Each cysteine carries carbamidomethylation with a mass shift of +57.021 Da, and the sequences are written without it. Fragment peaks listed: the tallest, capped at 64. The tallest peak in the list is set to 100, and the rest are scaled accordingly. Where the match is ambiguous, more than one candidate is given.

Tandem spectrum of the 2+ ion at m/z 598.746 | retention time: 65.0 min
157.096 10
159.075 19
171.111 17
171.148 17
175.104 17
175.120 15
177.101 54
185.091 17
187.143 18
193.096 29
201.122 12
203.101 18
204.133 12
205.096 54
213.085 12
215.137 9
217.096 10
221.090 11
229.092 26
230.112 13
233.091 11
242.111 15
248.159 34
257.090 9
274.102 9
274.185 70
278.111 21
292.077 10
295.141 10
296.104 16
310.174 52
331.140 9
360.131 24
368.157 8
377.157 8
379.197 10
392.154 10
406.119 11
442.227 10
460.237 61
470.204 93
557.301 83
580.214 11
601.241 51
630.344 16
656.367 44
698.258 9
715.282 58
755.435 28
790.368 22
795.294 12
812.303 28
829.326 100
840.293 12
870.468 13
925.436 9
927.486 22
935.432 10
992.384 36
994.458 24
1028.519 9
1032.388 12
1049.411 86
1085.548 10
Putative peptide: FGYNNMCYK
Probability: 99%
Chemical formula: C53H73N13O15S2
Calculated mass: 1195.4791 Da
Explained intensity: 49%
Backbone bonds with an ion: 7 of 8
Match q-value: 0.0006
Stretches of unproven order: Y8-K9
Annotated peaks:
157.096 10 unassigned
159.075 19 unassigned
171.111 17 unassigned
171.148 17 unassigned
175.104 17 unassigned
175.120 15 unassigned
177.101 54 a2
185.091 17 unassigned
187.143 18 unassigned
193.096 29 int GY-CO
201.122 12 unassigned
203.101 18 unassigned
204.133 12 unassigned
205.096 54 b2
213.085 12 unassigned
215.137 9 unassigned
217.096 10 unassigned
221.090 11 int GY
229.092 26 int NN
230.112 13 unassigned
233.091 11 unassigned
242.111 15 unassigned
248.159 34 unassigned
257.090 9 unassigned
274.102 9 unassigned
274.185 70 unassigned
278.111 21 int YN
292.077 10 int MC
295.141 10 unassigned
296.104 16 unassigned
310.174 52 y2
331.140 9 unassigned
360.131 24 int NNM
368.157 8 b3
377.157 8 unassigned
379.197 10 unassigned
392.154 10 int YNN
406.119 11 int NMC
442.227 10 unassigned
460.237 61 unassigned
470.204 93 y3
557.301 83 unassigned
580.214 11 unassigned
601.241 51 y4
630.344 16 unassigned
656.367 44 unassigned
698.258 9 y5-NH3
715.282 58 y5
755.435 28 unassigned
790.368 22 unassigned
795.294 12 unassigned
812.303 28 y6-NH3
829.326 100 y6
840.293 12 unassigned
870.468 13 unassigned
925.436 9 unassigned
927.486 22 unassigned
935.432 10 unassigned
992.384 36 y7
994.458 24 unassigned
1028.519 9 unassigned
1032.388 12 y8-NH3
1049.411 86 y8
1085.548 10 unassigned

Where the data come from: For digestion, trypsin was used. For these measurements the instrument was Q Exactive and fragmentation was done by HCD.